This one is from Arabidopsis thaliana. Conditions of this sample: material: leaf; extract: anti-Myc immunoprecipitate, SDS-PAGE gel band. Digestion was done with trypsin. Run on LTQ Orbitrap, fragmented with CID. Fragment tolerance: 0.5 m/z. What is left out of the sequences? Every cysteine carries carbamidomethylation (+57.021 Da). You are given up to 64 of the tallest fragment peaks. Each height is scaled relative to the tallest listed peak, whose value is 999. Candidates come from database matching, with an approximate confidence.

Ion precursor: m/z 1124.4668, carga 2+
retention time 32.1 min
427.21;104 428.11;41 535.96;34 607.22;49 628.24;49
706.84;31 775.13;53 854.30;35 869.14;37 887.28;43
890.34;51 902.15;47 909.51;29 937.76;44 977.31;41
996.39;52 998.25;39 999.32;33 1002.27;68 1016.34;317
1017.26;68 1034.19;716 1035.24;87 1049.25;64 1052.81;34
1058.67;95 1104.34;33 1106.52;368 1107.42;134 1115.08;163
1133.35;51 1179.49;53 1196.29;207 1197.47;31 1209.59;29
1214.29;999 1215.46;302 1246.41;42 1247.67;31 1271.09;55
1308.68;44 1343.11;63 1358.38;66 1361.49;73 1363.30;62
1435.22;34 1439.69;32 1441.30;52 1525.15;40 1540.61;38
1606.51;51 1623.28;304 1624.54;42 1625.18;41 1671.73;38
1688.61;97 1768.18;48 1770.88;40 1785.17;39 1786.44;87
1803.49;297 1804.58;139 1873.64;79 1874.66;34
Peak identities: y7 at 775.13; y8 +D at 890.34; y9 +S at 977.31; y10 +G at 1034.19; y11 +V at 1133.35; y12 +L at 1246.41; y13 +D at 1361.49; y15 +DF at 1623.28; y16 +Y at 1786.44; y17 +S at 1873.64; b7 at 887.28; b8 +D at 1002.27; b10 +LV at 1214.29; b12 +GS at 1358.38; b15 +DQS at 1688.61; b16 +D at 1803.49; y15-NH3 at 1606.51; b5-H2O at 607.22; b7-H2O at 869.14; b10-H2O at 1196.29; y10 iso1 at 1035.24; b10-H2O iso1 at 1197.47; b10 iso1 at 1215.46; b16 iso1 at 1804.58; y17 iso1 at 1874.66
Top candidate: NM(+15.99)LSYDFDLVGSDQSDPNTN
Chance of being right: 99%
Close rivals: none
PTMs: oxidation on M2 | Elemental formula: C93H138N24O39S | Mass error: -3.7 ppm | Matched intensity: 61% | Cleavages seen: 12 of 19 | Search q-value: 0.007 | Residues the ladder does not order: N1-L3, D6-F7, Q14-S15, P17-N20